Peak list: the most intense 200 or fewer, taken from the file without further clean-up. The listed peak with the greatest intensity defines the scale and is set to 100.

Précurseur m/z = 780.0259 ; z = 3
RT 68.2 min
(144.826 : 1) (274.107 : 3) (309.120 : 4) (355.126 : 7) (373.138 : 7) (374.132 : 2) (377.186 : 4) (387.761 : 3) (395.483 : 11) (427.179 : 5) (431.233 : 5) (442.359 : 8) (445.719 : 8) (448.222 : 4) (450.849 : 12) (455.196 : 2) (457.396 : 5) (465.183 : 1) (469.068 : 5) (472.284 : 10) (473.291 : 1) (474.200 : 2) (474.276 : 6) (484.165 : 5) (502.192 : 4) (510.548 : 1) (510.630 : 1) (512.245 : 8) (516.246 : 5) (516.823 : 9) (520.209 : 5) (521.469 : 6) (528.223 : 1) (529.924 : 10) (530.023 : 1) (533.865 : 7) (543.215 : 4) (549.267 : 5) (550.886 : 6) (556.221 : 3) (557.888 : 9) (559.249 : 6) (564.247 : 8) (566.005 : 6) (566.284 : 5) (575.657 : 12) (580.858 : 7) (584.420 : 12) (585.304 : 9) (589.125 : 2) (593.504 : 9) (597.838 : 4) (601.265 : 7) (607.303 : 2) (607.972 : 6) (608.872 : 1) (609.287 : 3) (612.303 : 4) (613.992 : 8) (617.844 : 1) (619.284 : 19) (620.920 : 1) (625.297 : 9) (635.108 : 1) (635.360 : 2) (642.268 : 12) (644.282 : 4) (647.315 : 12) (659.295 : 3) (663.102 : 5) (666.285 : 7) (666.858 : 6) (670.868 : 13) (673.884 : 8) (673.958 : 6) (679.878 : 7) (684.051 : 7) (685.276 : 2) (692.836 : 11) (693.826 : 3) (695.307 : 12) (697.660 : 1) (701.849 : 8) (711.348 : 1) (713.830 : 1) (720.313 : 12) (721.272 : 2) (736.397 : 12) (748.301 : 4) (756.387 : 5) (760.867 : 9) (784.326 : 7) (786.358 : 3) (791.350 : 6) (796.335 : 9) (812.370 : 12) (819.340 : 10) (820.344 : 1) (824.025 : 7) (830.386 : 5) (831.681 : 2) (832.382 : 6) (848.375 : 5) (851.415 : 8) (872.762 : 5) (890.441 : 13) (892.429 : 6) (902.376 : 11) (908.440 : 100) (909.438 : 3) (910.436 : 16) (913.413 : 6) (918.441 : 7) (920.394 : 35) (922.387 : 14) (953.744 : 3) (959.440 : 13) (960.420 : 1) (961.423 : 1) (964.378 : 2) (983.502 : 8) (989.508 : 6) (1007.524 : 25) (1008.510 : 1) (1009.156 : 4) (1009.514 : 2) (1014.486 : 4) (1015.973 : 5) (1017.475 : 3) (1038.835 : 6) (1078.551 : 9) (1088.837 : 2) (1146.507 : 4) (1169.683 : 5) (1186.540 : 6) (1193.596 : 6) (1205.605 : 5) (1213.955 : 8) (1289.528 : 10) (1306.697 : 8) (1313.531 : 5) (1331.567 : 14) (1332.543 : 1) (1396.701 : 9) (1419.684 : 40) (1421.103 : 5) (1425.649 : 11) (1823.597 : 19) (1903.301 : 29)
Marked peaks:
274.107	a3
355.126	b4-H2O
373.138	b4
445.719	y8-H2O++
472.284	y4
473.291	y4 isotope
502.192	b5-H2O
520.209	b5
601.265	b6-H2O
619.284	b6
635.360	y5
736.397	y6
748.301	b7
791.350	a8
819.340	b8
820.344	b8 isotope
851.415	y16-H2O++
890.441	y8-H2O
902.376	b9-H2O
908.440	y8
909.438	y8 isotope
920.394	b9
989.508	y9-H2O
1007.524	y9
1078.551	y10
1146.507	b11
1331.567	b13
Proposed sequence: DGEAFVEATPENAVN[+0.9840]GTYPLSR
Reliability: confident
Alternatives: none
Modifications: deamidation on N15; Theoretical neutral mass: 2337.0761 Da; Mass error: -8.6 ppm; Intensity explained: 30%; Bonds covered: 13 of 21; Observed mass: 2337.056 Da; Residues the ladder does not order: D1-A4, P10-E11, N15-G16, P19-R22

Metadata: Cleavage enzyme: trypsin. The instrument in this experiment was timsTOF Pro.